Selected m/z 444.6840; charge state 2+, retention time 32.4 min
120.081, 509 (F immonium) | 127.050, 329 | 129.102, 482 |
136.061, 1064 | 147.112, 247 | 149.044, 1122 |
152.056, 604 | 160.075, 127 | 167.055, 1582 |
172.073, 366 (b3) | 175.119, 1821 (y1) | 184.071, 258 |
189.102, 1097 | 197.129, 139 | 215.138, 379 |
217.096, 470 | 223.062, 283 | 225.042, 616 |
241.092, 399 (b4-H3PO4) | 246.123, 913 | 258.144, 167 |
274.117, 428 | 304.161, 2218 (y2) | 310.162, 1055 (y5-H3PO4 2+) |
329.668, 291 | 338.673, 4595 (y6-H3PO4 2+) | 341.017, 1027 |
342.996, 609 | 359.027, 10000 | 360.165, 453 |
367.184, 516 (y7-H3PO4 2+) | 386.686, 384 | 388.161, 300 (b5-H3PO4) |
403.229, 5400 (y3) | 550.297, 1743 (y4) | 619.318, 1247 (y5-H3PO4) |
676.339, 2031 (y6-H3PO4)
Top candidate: GGGS[+79.9663]FVER
Estimated probability: 0.99
Protein's organism: Homo sapiens
Order not shown by the fragments: none

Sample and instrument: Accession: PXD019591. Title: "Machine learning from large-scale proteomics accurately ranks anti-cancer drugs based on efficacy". The sample derives from Homo sapiens. Recorded for this sample: material: cancer cell line. The proteins underwent trypsin digestion. The instrument was Q Exactive Plus.